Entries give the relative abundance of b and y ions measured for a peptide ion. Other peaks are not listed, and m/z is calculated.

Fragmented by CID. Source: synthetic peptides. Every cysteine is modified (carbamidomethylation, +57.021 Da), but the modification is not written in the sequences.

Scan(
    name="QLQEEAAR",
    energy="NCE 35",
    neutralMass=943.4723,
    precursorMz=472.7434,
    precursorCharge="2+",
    peaks={175.12: (263, "y1"), 242.15: (158, "b2"), 246.16: (421, "y2"), 317.19: (895, "y3"), 352.17: (263, "y6^2"), 370.21: (211, "b3"), 408.71: (53, "y7^2"), 446.24: (1000, "y4"), 575.28: (895, "y5"), 703.34: (368, "y6"), 770.37: (105, "b7")}
)

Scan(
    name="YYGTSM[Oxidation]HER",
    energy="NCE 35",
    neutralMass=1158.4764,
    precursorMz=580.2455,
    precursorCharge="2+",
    peaks={175.12: (30, "y1"), 294.63: (20, "y4^2"), 304.16: (30, "y2"), 327.13: (60, "b2"), 384.16: (70, "b3"), 388.67: (50, "y6^2"), 417.18: (310, "y7^2"), 441.22: (90, "y3"), 485.20: (160, "b4"), 498.71: (220, "y8^2"), 572.24: (1000, "b5"), 588.26: (50, "y4"), 675.29: (210, "y5"), 719.27: (60, "b6"), 776.34: (90, "y6"), 833.36: (750, "y7"), 856.33: (50, "b7"), 985.37: (110, "b8")}
)

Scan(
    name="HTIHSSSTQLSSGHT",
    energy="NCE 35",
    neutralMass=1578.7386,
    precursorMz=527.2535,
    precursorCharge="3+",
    peaks={239.11: (33, "b2"), 245.13: (49, "b4^2"), 257.12: (16, "y2"), 288.65: (33, "b5^2"), 314.15: (49, "y3"), 332.16: (98, "b6^2"), 352.20: (16, "b3"), 375.68: (49, "b7^2"), 401.18: (82, "y4"), 415.70: (33, "y8^2"), 426.20: (98, "b8^2"), 459.22: (66, "y9^2"), 488.21: (590, "y5"), 489.26: (213, "b4"), 490.23: (459, "b9^2"), 546.78: (213, "b10^2"), 590.29: (115, "b11^2"), 601.29: (328, "y6"), 662.32: (33, "b13^2"), 663.32: (33, "b6"), 671.32: (49, "y13^2"), 721.85: (98, "y14^2"), 729.35: (98, "y7"), 730.85: (1000, "b14^2"), 750.35: (16, "b7"), 830.40: (33, "y8"), 851.40: (33, "b8"), 917.43: (49, "y9")}
)